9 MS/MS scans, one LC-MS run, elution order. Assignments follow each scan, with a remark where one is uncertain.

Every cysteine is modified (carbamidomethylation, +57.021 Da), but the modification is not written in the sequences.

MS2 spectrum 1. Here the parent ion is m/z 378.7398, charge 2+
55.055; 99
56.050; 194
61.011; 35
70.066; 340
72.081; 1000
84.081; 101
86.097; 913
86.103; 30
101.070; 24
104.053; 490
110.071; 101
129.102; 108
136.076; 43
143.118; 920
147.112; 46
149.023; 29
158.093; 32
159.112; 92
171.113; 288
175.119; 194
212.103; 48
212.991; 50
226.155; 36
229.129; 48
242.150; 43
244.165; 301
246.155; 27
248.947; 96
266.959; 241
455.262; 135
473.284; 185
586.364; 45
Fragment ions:
y1 175.119
y2 246.155
y5 473.284
y6 586.364
b2 171.113
y1-17 158.093
y2-17 229.129
a2 143.118
internal ALG 242.150
imm(V) 72.081
imm(L/I) 86.097
Match: VALGAVAR
Certainty: very likely
Other candidates: none
Precursor error: -0.4 ppm
Intensity explained: 58%
Bond coverage: 4 of 7
Protein match: Chorismate synthase (aroC, A0A4Y3QLU8)

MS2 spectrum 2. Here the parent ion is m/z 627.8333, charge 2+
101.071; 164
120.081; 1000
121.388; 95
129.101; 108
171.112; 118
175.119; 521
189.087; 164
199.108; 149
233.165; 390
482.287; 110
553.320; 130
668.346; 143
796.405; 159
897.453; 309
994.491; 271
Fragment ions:
y1 175.119
y4 482.287
y5 553.320
y6 668.346
y7 796.405
y8 897.453
a2 233.165
internal AV 171.112
internal PT 199.108
imm(Q) 101.071
imm(F) 120.081
Match: FLPTQDAAVHR
Certainty: near certain
Other candidates: none
Precursor error: +0.3 ppm
Intensity explained: 83%
Bond coverage: 6 of 10

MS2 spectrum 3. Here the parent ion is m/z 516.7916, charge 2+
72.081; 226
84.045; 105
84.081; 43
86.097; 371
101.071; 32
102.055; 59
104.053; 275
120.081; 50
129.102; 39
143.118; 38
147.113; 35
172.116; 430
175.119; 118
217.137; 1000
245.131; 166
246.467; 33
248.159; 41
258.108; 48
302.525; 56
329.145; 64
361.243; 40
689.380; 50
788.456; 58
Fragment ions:
y1 147.113
y2 248.159
y3 361.243
y6 689.380
y7 788.456
b2 245.131
y1-18 129.102
a2 217.137
internal EQ 258.108
internal AEQ 329.145
imm(V) 72.081
imm(E-18) 84.045
imm(K-17) 84.081
imm(L/I) 86.097
imm(Q) 101.071
imm(E) 102.055
imm(M) 104.053
Match: MIVAEQLTK
Certainty: near certain
Other candidates: none
Precursor error: +0.1 ppm
Intensity explained: 79%
Bond coverage: 5 of 8

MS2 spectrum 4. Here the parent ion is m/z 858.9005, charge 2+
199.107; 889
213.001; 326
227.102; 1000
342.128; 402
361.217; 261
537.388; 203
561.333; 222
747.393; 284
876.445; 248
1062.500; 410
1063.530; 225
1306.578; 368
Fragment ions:
y3 361.217
y5 561.333
y7 747.393
y8 876.445
y10 1062.500
y12 1306.578
internal PED 342.128
Match: LAPEDEGEEGESISVR
Certainty: very likely
Other candidates: none
Precursor error: +0.8 ppm
Intensity explained: 45%
Bond coverage: 6 of 15

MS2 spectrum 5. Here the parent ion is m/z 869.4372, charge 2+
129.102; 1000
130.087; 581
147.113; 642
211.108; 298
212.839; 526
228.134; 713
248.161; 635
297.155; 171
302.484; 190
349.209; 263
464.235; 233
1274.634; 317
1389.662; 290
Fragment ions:
y1 147.113
y2 248.161
y3 349.209
y4 464.235
b2 228.134
b11 1274.634
b12 1389.662
y1-18 129.102
y1-17 130.087
b2-17 211.108
b3-18 297.155
Match: VQSIADREIFDDTTK
Certainty: very likely
Other candidates: none
Precursor error: +1.0 ppm
Intensity explained: 88%
Bond coverage: 5 of 14
Protein match: Succinate dehydrogenase iron-sulfur subunit (NMQ05_06185, A0ACD4B9V7)

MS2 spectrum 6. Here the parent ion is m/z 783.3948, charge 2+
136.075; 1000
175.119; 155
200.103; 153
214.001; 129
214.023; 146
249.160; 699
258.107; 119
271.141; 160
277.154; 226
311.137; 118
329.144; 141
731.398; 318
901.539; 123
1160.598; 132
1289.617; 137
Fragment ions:
y1 175.119
y6 731.398
y11 1160.598
y12 1289.617
b2 277.154
a2 249.160
internal EQ 258.107
imm(Y) 136.075
Match: YLESGDAVTVEQVR
Certainty: very likely
Other candidates: none
Precursor error: +1.1 ppm
Intensity explained: 74%
Bond coverage: 4 of 13

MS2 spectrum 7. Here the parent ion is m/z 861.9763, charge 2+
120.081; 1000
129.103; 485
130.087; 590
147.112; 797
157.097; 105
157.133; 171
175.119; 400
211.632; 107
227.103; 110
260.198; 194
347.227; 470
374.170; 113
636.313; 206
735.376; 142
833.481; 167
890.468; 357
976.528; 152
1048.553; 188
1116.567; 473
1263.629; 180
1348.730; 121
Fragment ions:
y1 147.112
y2 260.198
y3 347.227
y7 833.481
b8 890.468
b10 1116.567
b11 1263.629
y1-18 129.103
y1-17 130.087
a2 157.133
internal PE 227.103
internal PEF 374.170
imm(F) 120.081
Match: IAASDRYIPEFLSLK
Certainty: very likely
Other candidates: none
Precursor error: +1.6 ppm
Intensity explained: 78%
Bond coverage: 6 of 14

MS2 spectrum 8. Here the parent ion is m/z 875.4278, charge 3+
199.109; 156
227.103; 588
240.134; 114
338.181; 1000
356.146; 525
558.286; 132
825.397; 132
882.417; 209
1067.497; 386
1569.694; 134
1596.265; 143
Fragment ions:
y2 338.181
y6 825.397
y7 882.417
y10 1067.497
y14 1569.694
internal PE-28 199.109
internal PE 227.103
internal PEE 356.146
Match: AAGESGIIGLSVPEEFGGAGMLQDYR
Certainty: toss-up
Other candidates: none

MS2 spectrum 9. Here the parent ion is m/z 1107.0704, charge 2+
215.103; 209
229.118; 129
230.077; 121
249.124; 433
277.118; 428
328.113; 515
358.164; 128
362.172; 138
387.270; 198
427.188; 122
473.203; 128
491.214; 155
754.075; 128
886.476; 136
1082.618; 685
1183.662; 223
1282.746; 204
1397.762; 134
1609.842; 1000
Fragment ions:
y3 387.270
y10 1082.618
y11 1183.662
y12 1282.746
y13 1397.762
y15 1609.842
b2 277.118
b4 491.214
b4-18 473.203
a2 249.124
internal VD 215.103
internal DL 229.118
internal PDD 328.113
internal FVD 362.172
Match: EFVDLPDDVTPEAVLADLVR
Certainty: very likely
Other candidates: none
Precursor error: -0.0 ppm
Intensity explained: 88%
Bond coverage: 8 of 19

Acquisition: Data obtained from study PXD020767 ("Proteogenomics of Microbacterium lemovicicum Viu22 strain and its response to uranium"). The sample was taken from Microbacterium sp. LEw-1055. Proteins separated by SDS-PAGE, bands sliced and digested with trypsin; peptides analysed by nanoLC-MS/MS on a Q Exactive HF with a 180-min gradient. Experimental condition: strain: Viu22. Peptides were generated by digestion with trypsin. Spectrometer: Q Exactive HF.